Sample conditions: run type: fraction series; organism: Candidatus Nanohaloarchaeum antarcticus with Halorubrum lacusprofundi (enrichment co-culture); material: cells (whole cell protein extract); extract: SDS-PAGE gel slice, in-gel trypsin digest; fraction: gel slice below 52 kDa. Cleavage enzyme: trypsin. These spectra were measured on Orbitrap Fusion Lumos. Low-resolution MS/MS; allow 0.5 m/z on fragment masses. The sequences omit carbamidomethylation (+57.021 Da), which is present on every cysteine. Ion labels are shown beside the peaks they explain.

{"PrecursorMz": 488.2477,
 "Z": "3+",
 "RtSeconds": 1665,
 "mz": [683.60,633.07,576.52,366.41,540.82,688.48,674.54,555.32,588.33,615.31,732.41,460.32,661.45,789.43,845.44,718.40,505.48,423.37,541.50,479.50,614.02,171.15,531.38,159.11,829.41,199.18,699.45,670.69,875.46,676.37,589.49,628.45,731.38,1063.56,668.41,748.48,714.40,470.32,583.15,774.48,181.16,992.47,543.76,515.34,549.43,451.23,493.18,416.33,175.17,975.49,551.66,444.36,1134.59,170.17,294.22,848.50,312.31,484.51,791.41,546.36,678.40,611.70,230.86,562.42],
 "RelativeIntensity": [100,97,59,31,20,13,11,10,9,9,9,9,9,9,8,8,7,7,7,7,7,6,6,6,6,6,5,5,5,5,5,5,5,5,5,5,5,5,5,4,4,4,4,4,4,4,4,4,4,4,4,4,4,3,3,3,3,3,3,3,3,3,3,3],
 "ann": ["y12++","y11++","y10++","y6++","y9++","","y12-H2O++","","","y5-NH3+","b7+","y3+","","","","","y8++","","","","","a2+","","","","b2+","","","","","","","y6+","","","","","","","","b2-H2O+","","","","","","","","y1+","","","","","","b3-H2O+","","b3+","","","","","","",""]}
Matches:
1) PTLAAYDVGDRER	near certain, 99%
Calculated monoisotopic mass: 1461.7212 Da; Precursor mass error: +0.0 ppm; Intensity explained: 61%; Backbone bonds with an ion: 8 of 12; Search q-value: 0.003; Residues whose order the peaks leave open: Y6-D7, V8-D10, R11-E12